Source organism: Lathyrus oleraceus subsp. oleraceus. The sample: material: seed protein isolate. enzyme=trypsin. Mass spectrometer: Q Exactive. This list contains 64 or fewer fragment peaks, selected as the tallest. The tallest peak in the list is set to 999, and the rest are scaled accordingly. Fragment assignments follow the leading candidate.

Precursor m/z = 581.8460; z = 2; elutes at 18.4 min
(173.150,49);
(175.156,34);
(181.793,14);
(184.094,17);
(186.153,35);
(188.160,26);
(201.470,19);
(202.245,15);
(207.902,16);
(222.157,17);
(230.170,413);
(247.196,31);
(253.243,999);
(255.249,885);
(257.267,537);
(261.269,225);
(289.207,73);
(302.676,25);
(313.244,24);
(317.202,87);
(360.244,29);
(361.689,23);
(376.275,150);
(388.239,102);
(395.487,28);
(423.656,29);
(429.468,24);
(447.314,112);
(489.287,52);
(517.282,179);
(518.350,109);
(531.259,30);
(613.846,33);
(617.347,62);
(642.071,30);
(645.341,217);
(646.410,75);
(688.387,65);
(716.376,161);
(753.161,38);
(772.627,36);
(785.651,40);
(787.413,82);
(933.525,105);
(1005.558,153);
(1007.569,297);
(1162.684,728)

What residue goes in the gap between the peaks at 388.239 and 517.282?
The interval measures 129.043 and matches glutamate (E), residue mass 129.043.

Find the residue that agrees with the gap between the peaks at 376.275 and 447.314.
Between the peaks lies a gap of 71.039, matching alanine (A), for which the residue mass is 71.037.

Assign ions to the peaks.
230.170 is cleaved tag; 289.207 is a1; 317.202 is b1; 360.244 is a2; 376.275 is y1; 388.239 is b2; 447.314 is y2; 489.287 is a3; 517.282 is b3; 518.350 is y3; 617.347 is a4; 645.341 is b4; 646.410 is y4; 688.387 is a5; 716.376 is b5; 787.413 is b6; 1162.684 is precursor

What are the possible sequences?
(tmt)-SAEQAAK(tmt) (prob. 0.99)